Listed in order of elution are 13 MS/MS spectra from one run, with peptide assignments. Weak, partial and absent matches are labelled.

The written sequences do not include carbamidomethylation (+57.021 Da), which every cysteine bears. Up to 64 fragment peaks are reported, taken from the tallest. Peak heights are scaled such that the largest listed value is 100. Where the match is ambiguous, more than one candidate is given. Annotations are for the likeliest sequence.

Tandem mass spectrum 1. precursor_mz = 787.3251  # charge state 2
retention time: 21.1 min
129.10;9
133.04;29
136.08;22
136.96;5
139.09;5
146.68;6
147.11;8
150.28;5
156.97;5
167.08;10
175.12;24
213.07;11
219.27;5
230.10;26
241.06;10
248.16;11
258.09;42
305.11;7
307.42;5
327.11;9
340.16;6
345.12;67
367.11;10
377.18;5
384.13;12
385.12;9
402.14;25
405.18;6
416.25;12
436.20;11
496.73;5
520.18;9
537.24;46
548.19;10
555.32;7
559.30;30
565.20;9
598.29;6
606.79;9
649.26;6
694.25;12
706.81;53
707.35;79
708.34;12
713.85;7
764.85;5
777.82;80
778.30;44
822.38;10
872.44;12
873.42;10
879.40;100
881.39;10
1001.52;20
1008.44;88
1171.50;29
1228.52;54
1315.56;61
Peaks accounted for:
y1 +R: 175.12
y3 +CT: 436.20
y4 +T: 537.24
y6 +GI: 707.35
y7 +D: 822.38
y8 +G: 879.40
y9 +E: 1008.44
y10 +Y: 1171.50
y11 +G: 1228.52
y12 +S: 1315.56
y13^2 +P: 706.81
b2 +CP: 258.09
b3 +S: 345.12
b4 +G: 402.14
b5 +Y: 565.20
b6 +E: 694.25
b3-H2O: 327.11
b4-H2O: 384.13
a1: 133.04
a2: 230.10
precursor-H2O^2: 777.82
precursor-NH3^2: 778.30
PSGY internal: 405.18
Imm-Y: 136.08
Ranked matches:
- CPSGYEGDGITCTR via the M+1 peak (99%)
Mods: only the fixed ones
Formula: C62H97N19O25S2
Matched intensity: 76%
Precursor neutral mass: 1572.636 Da (M+1 peak)

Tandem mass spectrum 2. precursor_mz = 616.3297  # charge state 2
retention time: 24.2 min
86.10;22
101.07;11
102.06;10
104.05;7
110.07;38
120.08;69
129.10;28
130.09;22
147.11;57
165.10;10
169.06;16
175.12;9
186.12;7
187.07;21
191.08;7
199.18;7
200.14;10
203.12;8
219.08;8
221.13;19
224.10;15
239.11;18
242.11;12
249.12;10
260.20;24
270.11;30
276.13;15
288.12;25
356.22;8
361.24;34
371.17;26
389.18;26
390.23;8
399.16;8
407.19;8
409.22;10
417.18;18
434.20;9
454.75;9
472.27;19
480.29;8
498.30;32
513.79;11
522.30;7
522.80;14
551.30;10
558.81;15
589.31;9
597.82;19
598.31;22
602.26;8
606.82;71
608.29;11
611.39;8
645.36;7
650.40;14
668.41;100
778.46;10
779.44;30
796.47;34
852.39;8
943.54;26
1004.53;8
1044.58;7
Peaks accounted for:
y1 +K: 147.11
y2 +L: 260.20
y3 +T: 361.24
y4 +H: 498.30
y5 +L: 611.39
y6 +G: 668.41
y7 +Q: 796.47
y8 +F: 943.54
y8^2: 472.27
y9 +T: 1044.58
y9^2: 522.80
y10^2 +G: 551.30
b2 +EG: 187.07
b3 +T: 288.12
y1-H2O: 129.10
y1-NH3: 130.09
y6-H2O: 650.40
y7-H2O: 778.46
y7-NH3: 779.44
y7-NH3^2: 390.23
y9-H2O^2: 513.79
b2-H2O: 169.06
b3-H2O: 270.11
b4-H2O: 417.18
b6-H2O: 602.26
b8-H2O: 852.39
a1: 102.06
precursor-H2O^2: 606.82
TF-CO internal: 221.13
HT internal: 239.11
TF internal: 249.12
FQ internal: 276.13
GLHT internal: 409.22
GTFQ internal: 434.20
Imm-L/I: 86.10
Imm-Q: 101.07
Imm-H: 110.07
Imm-F: 120.08
Ranked matches:
- EGTFQGLHTLK via the M+1 peak (99%)
Mods: none
Formula: C55H87N15O17
Matched intensity: 76%
Precursor neutral mass: 1230.645 Da (M+1 peak)

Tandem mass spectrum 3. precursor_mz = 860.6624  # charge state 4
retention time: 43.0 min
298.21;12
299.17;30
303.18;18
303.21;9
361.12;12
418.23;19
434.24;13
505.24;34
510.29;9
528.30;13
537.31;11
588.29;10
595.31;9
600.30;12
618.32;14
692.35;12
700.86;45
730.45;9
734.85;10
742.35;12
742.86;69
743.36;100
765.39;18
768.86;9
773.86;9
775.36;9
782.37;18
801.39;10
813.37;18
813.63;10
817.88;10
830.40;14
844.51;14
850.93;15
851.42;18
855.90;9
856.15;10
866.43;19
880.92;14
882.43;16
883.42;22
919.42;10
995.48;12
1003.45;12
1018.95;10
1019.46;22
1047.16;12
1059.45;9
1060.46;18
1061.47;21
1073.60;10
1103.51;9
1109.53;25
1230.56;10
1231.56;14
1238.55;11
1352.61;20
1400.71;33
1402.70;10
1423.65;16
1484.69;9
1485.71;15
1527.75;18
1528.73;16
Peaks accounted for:
y2 +KR: 303.21
y6: 730.45
y7 +N: 844.51
y9 +TQ: 1073.60
y9^2: 537.31
y12 +PDD: 1400.71
y12^2: 700.86
y13^2 +E: 765.39
y15^2 +CA: 880.92
b3 +AVQ: 299.17
b14^2: 782.37
b18^2: 1018.95
y9-H2O^2: 528.30
y12-NH3^2: 692.35
b14-NH3^2: 773.86
b15-NH3^2: 830.40
CAE internal: 361.12
Ranked matches:
- AVQLNFHDGHLEDSICAEPDDTQNSLNIKR via the M+3 peak (85%)
- something else (15%)
Mods: only the fixed ones
Formula: C144H226N44O52S
Matched intensity: 26%
Precursor neutral mass: 3438.620 Da (M+3 peak)

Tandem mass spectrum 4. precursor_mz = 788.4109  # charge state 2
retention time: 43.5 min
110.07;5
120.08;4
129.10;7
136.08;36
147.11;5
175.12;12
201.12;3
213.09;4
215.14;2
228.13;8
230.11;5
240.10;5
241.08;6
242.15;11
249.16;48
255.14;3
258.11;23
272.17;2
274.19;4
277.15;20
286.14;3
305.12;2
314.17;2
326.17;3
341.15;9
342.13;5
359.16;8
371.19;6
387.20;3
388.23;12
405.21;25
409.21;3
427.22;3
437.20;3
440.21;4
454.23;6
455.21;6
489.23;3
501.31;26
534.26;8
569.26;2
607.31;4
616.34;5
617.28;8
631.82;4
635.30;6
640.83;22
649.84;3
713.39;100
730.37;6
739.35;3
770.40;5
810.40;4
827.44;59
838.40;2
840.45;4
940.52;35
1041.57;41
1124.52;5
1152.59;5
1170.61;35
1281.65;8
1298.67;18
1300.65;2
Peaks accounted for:
y1 +R: 175.12
y2 +V: 274.19
y3 +N: 388.23
y4 +I: 501.31
y5 +D: 616.34
y6 +P: 713.39
y7 +N: 827.44
y8 +L: 940.52
y9 +T: 1041.57
y10 +E: 1170.61
y11 +Q: 1298.67
y11^2: 649.84
b2 +YL: 277.15
b3 +Q: 405.21
b4 +E: 534.26
b5 +T: 635.30
y7-NH3: 810.40
y10-H2O: 1152.59
y11-NH3: 1281.65
y11-H2O^2: 640.83
b3-H2O: 387.20
b6-H2O: 730.37
a2: 249.16
a5: 607.31
PD internal: 213.09
TL internal: 215.14
LN internal: 228.13
QE-CO internal: 230.11
QE-H2O internal: 240.10
LQ internal: 242.15
QE internal: 258.11
PDI internal: 326.17
QET-H2O internal: 341.15
QET internal: 359.16
LQE internal: 371.19
LNPD internal: 440.21
Imm-Y: 136.08
Ranked matches:
- YLQETLNPDINVR via the M+1 peak (99%)
Mods: none
Formula: C69H111N19O23
Matched intensity: 85%
Precursor neutral mass: 1574.807 Da (M+1 peak)

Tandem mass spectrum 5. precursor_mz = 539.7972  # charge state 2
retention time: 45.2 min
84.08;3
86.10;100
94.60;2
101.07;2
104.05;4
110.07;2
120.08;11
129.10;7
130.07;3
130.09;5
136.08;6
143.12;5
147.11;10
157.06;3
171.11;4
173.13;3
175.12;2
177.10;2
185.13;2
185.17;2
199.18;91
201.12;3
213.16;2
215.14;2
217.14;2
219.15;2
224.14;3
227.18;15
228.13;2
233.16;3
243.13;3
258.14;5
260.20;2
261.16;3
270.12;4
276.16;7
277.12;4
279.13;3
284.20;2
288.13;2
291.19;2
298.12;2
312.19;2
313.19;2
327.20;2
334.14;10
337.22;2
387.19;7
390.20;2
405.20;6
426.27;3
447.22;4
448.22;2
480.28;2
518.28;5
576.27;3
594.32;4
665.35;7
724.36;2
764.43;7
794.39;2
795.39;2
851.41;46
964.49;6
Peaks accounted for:
y1 +K: 147.11
y2 +E: 276.16
y3 +E: 405.20
y4 +L: 518.28
y5 +F: 665.35
y6 +E: 794.39
y7 +G: 851.41
y8 +I: 964.49
b2 +LI: 227.18
b3 +G: 284.20
y1-H2O: 129.10
y1-NH3: 130.09
y2-H2O: 258.14
y3-H2O: 387.19
a2: 199.18
IG-CO internal: 143.12
IG internal: 171.11
LE-CO internal: 215.14
FL-CO internal: 233.16
LE internal: 243.13
FL internal: 261.16
EF internal: 277.12
GEF internal: 334.14
EFL internal: 390.20
IGEF internal: 447.22
Imm-K-NH3: 84.08
Imm-L/I: 86.10
Imm-F: 120.08
y6 isotope: 795.39
Ranked matches:
- LIGEFLEEK via the M+1 peak (99%)
Mods: none
Formula: C50H80N10O16
Matched intensity: 80%
Precursor neutral mass: 1077.580 Da (M+1 peak)

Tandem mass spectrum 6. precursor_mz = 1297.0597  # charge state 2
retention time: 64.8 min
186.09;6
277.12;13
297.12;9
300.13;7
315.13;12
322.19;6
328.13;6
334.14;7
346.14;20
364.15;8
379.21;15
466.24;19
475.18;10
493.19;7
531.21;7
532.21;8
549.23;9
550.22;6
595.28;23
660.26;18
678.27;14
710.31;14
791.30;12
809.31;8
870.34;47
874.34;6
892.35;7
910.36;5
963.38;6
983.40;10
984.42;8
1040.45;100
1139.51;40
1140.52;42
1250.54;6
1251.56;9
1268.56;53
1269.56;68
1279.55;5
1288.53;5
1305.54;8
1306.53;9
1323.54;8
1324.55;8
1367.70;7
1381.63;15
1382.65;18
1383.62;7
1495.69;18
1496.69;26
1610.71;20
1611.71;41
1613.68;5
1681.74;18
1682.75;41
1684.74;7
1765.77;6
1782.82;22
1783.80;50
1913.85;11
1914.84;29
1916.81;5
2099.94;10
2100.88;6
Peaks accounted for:
y2 +FR: 322.19
y3 +G: 379.21
y4 +S: 466.24
y5 +E: 595.28
y6 +D: 710.31
y7 +C: 870.34
y9 +GI: 1040.45
y10 +V: 1139.51
y11 +E: 1268.56
y12 +I: 1381.63
y13 +N: 1495.69
y14 +D: 1610.71
y15 +A: 1681.74
y17 +MT: 1913.85
b3 +ESF: 364.15
b4 +E: 493.19
b6 +GQ: 678.27
b7 +M: 809.31
b8 +T: 910.36
b12: 1323.54
y11-H2O: 1250.54
y16-NH3: 1765.77
b3-H2O: 346.14
b4-H2O: 475.18
b5-H2O: 532.21
b6-H2O: 660.26
b7-H2O: 791.30
b8-H2O: 892.35
b9-H2O: 963.38
b12-H2O: 1305.54
b12-NH3: 1306.53
GQ internal: 186.09
FE internal: 277.12
EGQ-H2O internal: 297.12
EGQ internal: 315.13
FEG internal: 334.14
y10 isotope: 1140.52
y11 isotope: 1269.56
b12 isotope: 1324.55
y12 isotope: 1382.65
y13 isotope: 1496.69
y14 isotope: 1611.71
y15 isotope: 1682.75
Ranked matches:
- ESFEGQMTADNIEVGICDESGFR via the M+2 peak (99%)
Mods: only the fixed ones
Formula: C107H163N29O42S2
Matched intensity: 79%
Precursor neutral mass: 2592.105 Da (M+2 peak)

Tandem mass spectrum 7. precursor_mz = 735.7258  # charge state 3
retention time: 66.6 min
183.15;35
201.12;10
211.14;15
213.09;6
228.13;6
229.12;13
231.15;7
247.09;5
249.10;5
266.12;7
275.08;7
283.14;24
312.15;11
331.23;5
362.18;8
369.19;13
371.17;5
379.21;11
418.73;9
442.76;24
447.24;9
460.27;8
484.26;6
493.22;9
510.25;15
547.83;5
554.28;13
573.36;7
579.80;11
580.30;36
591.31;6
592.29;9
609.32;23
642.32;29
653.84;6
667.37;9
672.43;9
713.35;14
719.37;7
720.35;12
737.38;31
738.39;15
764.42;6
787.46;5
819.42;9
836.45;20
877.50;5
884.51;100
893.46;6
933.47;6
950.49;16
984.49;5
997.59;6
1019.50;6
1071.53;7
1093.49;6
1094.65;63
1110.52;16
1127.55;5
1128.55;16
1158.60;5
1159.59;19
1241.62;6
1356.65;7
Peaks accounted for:
y3 +LAK: 331.23
y4 +E: 460.27
y5 +L: 573.36
y6 +V: 672.43
y7 +D: 787.46
y8 +P: 884.51
y8^2: 442.76
y9 +L: 997.59
y10 +P: 1094.65
y10^2: 547.83
b2 +QH: 266.12
b3 +L: 379.21
b4 +M: 510.25
b5 +V: 609.32
b6 +Q: 737.38
b6^2: 369.19
b7 +V: 836.45
b7^2: 418.73
b8 +G: 893.46
b8^2: 447.24
b9 +G: 950.49
b10 +C: 1110.52
y2-NH3: 201.12
b2-NH3: 249.10
b3-NH3: 362.18
b4-NH3: 493.22
b5-H2O: 591.31
b5-NH3: 592.29
b6-H2O: 719.37
b6-NH3: 720.35
b7-NH3: 819.42
b9-NH3: 933.47
b10-NH3: 1093.49
PL-CO internal: 183.15
PL internal: 211.14
PD internal: 213.09
VQ internal: 228.13
GGC internal: 275.08
PDV internal: 312.15
CPL internal: 371.17
PDVLE internal: 554.28
PDVLEL internal: 667.37
Ranked matches:
- QHLMVQVGGCPLPDVLELAK via the M+1 peak (99%)
Mods: only the fixed ones
Formula: C97H162N26O28S2
Matched intensity: 70%
Precursor neutral mass: 2204.156 Da (M+1 peak)

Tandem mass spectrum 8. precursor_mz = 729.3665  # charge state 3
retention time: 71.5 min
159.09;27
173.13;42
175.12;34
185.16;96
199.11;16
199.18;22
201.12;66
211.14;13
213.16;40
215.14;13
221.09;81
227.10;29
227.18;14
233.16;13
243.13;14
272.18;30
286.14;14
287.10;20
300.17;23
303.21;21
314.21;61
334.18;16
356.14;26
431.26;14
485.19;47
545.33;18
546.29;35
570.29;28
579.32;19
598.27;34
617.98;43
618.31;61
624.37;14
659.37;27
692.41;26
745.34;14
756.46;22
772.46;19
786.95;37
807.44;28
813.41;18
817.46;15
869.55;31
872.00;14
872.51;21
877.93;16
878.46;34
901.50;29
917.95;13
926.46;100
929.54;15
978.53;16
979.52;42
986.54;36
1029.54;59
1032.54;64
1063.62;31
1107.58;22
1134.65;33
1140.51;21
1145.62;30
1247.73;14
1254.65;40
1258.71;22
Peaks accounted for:
y1 +R: 175.12
y2 +K: 303.21
y4 +FE: 579.32
y5 +L: 692.41
y6 +D: 807.44
y8 +TA: 979.52
y9 +Q: 1107.58
y10 +F: 1254.65
y13^2 +EEI: 813.41
y14^2 +E: 877.93
y15^2 +P: 926.46
y15^3: 617.98
b2 +YG: 221.09
b3 +L: 334.18
y15-NH3^2: 917.95
PEE internal: 356.14
PEEE internal: 485.19
PEEEI internal: 598.27
PEEEIF internal: 745.34
y15^3 isotope: 618.31
Ranked matches:
- YGLPEEEIFQTADLFEKR via the M+1 peak (99%)
Mods: none
Formula: C100H149N23O32
Matched intensity: 36%
Precursor neutral mass: 2185.078 Da (M+1 peak)

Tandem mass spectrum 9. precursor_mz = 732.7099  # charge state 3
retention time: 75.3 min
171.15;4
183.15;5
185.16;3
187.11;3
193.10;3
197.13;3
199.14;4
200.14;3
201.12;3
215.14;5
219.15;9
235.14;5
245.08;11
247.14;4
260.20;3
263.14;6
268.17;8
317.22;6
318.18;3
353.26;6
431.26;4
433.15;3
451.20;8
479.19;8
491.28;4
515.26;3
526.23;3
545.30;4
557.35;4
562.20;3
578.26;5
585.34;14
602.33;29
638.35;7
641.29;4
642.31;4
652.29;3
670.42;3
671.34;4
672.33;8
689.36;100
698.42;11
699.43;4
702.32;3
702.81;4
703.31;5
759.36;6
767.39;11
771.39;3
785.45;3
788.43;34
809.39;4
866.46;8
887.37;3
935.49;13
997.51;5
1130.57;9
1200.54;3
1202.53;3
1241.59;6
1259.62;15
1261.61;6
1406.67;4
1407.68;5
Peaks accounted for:
y2 +IK: 260.20
y3 +G: 317.22
y4 +N: 431.26
y5 +N: 545.30
y6 +G: 602.33
y7 +S: 689.36
y8 +V: 788.43
y9 +F: 935.49
b3 +LGP: 268.17
b6 +LGF: 585.34
b7 +L: 698.42
b8 +S: 785.45
b11 +TED: 1130.57
b12 +E: 1259.62
b13 +F: 1406.67
y7-H2O: 671.34
y7-NH3: 672.33
y8-NH3: 771.39
b12-H2O: 1241.59
a6: 557.35
VS internal: 187.11
LS internal: 201.12
FV-CO internal: 219.15
ED internal: 245.08
FV internal: 247.14
LGF internal: 318.18
STED internal: 433.15
b13 isotope: 1407.68
Ranked matches:
- LGPLGFLSTEDEFVSGNNGIK via the M+2 peak (99%)
Mods: none
Formula: C98H152N24O33
Matched intensity: 66%
Precursor neutral mass: 2195.108 Da (M+2 peak)

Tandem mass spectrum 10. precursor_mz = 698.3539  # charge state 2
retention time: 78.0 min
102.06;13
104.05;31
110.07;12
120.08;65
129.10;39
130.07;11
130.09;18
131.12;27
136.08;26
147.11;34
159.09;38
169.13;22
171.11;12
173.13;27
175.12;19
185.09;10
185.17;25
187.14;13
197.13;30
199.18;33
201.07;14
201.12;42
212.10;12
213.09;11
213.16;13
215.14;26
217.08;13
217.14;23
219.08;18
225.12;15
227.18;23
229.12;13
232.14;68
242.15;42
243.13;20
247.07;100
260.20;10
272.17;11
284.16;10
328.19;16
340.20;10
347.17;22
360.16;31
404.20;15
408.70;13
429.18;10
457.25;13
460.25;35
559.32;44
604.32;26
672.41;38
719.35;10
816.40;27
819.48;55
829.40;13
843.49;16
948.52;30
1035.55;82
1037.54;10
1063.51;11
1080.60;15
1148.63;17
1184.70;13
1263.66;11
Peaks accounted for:
y1 +R: 175.12
y2 +G: 232.14
y3 +D: 347.17
y4 +L: 460.25
y5 +V: 559.32
y6 +L: 672.41
y7 +F: 819.48
y8 +E: 948.52
y9 +S: 1035.55
y10 +I: 1148.63
y11 +D: 1263.66
b2 +MD: 247.07
b3 +I: 360.16
b4-H2O: 429.18
a2: 219.08
IS-CO internal: 173.13
LV-CO internal: 185.17
IS internal: 201.12
LV internal: 213.16
SE internal: 217.08
DI internal: 229.12
VLD internal: 328.19
Imm-E: 102.06
Imm-M: 104.05
Imm-F: 120.08
Ranked matches:
- MDISEFLVLDGR via the M+1 peak (99%)
Mods: none
Formula: C61H99N15O20S
Matched intensity: 53%
Precursor neutral mass: 1394.693 Da (M+1 peak)

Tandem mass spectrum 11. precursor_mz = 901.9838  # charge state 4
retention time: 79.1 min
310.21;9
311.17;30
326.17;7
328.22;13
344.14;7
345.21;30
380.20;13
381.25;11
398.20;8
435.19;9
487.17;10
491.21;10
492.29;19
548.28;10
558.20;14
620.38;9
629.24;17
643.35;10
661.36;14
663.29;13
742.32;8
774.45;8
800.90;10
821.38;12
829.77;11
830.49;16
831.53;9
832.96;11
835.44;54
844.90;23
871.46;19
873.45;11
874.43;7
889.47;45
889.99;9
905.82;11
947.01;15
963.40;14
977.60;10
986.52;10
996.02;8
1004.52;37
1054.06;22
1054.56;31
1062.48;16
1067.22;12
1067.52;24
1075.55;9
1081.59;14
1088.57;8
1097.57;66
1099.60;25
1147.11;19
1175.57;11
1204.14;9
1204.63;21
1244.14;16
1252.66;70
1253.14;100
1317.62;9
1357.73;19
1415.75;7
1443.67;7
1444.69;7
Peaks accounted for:
y3 +PTK: 345.21
y4 +F: 492.29
y5 +K: 620.38
y8 +FPI: 977.60
y14^2: 832.96
y16^2 +DI: 947.01
y17^2 +D: 1004.52
y18^2 +V: 1054.06
y19^2 +S: 1097.57
y20^2 +V: 1147.11
y21^2 +N: 1204.14
y22^2 +P: 1252.66
y22^3: 835.44
y24^2 +PL: 1357.73
b3 +LLT: 328.22
b6 +AFD: 661.36
b7 +L: 774.45
b8 +D: 889.47
b9 +P: 986.52
b10 +L: 1099.60
y17-NH3^2: 996.02
y19-H2O^2: 1088.57
y22-NH3^2: 1244.14
b3-H2O: 310.21
b4-H2O: 381.25
b6-H2O: 643.35
b8-H2O: 871.46
b10-H2O: 1081.59
PNV internal: 311.17
LDP internal: 326.17
DLD internal: 344.14
TAFD internal: 435.19
FDLD internal: 491.21
y18^2 isotope: 1054.56
Ranked matches:
- LLTAFDLDPLPNVSVDDITNNTEKFPIKFPTK via the M+2 peak (98%)
Mods: none
Formula: C166H260N38O51
Matched intensity: 61%
Precursor neutral mass: 3603.906 Da (M+2 peak)

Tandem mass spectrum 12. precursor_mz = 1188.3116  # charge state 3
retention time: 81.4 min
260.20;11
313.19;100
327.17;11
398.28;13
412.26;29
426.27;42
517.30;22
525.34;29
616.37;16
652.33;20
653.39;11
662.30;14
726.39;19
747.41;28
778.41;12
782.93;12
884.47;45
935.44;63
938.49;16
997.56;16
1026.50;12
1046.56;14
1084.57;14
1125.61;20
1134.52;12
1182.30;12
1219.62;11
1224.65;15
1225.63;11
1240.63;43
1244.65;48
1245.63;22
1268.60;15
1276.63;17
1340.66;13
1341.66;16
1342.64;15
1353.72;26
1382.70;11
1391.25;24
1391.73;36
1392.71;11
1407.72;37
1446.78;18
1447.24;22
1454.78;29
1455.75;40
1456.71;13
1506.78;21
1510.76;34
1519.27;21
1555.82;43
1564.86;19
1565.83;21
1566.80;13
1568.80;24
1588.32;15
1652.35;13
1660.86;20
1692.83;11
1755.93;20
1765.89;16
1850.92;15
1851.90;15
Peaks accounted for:
y2 +IK: 260.20
y4 +EQ: 517.30
y5 +V: 616.37
y6 +M: 747.41
y7 +H: 884.47
y8 +L: 997.56
y9 +Q: 1125.61
y10 +D: 1240.63
y11 +L: 1353.72
y12 +T: 1454.78
y13 +T: 1555.82
y13^2: 778.41
y15 +SL: 1755.93
y21^2: 1224.65
y24^2 +GYL: 1391.25
y26^2 +QQ: 1519.27
y27^2 +V: 1568.80
y29^2 +AL: 1660.86
b3 +IQA: 313.19
b4 +L: 426.27
b5 +V: 525.34
b6 +Q: 653.39
b13^2: 726.39
b14 +I: 1564.86
b14^2: 782.93
y24-NH3^2: 1382.70
y26-NH3^2: 1510.76
y29-NH3^2: 1652.35
b17-H2O^2: 938.49
a4: 398.28
precursor-NH3^3: 1182.30
QALV internal: 412.26
Ranked matches:
- IQALVQQGYLHEAILESLTTLDQLHMVEQIK via the M+1 peak (99%)
Mods: none
Formula: C159H261N41O49S
Matched intensity: 56%
Precursor neutral mass: 3561.913 Da (M+1 peak)

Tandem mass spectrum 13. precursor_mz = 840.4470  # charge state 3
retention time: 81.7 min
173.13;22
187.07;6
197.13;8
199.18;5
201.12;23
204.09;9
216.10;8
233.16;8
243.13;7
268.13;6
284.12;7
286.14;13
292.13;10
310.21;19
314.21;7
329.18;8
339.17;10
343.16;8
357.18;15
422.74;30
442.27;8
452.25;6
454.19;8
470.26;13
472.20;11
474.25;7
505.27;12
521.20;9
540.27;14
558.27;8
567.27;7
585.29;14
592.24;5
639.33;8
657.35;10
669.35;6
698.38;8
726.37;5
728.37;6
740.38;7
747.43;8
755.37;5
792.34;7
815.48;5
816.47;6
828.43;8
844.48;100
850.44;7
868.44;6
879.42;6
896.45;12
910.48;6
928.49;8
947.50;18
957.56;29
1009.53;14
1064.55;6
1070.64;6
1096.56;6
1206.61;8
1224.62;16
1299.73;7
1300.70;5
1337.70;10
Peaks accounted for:
y7: 747.43
y8 +P: 844.48
y8^2: 422.74
y9 +I: 957.56
y10 +I: 1070.64
y12 +ND: 1299.73
b2 +SI: 201.12
b3 +L: 314.21
b5 +ED: 558.27
b6 +V: 657.35
b9 +SLA: 928.49
b5-H2O: 540.27
b6-H2O: 639.33
b7-H2O: 726.37
b9-H2O: 910.48
a2: 173.13
YQ internal: 292.13
NDI internal: 343.16
PSESA internal: 472.20
YQND internal: 521.20
PSESAI internal: 585.29
Ranked matches:
- SILEDVSLAYQNDIIPSESAILK via the M+1 peak (70%)
- SILEDVSLAYQN(+0.98)DIIPSESAILK (15%)
Precursor neutral mass: 2518.319 Da (M+1 peak)

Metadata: Biological source: Psylliodes chrysocephalus. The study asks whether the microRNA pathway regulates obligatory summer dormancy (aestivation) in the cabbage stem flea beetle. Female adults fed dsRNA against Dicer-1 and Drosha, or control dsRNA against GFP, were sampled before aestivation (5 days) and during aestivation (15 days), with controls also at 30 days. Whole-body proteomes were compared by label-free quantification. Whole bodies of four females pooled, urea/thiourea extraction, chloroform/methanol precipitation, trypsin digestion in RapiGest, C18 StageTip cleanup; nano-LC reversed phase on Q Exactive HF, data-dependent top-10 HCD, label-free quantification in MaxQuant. Sample details: material: whole body, adult females (pool of 4). Protease: trypsin. Fragmentation type: HCD.